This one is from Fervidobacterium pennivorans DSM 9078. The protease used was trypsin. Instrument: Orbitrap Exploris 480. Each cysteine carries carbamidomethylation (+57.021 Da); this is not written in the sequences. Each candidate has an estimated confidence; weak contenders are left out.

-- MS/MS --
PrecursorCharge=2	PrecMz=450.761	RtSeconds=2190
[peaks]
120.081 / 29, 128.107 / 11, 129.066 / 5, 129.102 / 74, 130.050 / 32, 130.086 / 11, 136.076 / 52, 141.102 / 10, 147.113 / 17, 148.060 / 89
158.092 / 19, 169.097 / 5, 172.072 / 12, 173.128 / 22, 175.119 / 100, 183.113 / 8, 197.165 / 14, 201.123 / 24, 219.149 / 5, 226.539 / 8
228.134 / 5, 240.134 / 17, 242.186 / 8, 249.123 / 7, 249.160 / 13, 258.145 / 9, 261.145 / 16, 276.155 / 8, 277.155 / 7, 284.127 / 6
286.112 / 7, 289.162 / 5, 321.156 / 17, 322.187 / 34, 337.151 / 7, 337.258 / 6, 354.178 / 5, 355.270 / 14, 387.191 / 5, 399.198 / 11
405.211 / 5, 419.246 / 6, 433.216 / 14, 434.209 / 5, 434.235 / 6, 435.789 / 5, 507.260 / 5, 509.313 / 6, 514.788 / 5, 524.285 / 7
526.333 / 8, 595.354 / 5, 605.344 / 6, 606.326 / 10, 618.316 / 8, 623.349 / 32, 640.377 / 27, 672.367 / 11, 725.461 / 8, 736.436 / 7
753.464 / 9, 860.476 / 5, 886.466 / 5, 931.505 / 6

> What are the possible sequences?
KLLNGNLE
Estimated confidence: 98%

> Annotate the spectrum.
y1-H2O (130.050) | y1 (148.060) | b2 (242.186) | y2 (261.145) | int. NGN (286.112) | b3-H2O (337.258) | b3 (355.270) | int. LNGN (399.198) | b5-NH3 (509.313) | b5 (526.333) | b6-NH3 (623.349) | b6 (640.377) | a7 (725.461) | b7-NH3 (736.436) | b7 (753.464)

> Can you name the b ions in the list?
b2, b3, b5, b6 and b7.

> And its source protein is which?
Flagellin (Ferpe_1852, H9UEF9), residues 134 to 141.

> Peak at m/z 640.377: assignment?
At m/z 640.377 the ion is b6, which denotes the first 6 residues (KLLNGN), charge 1+.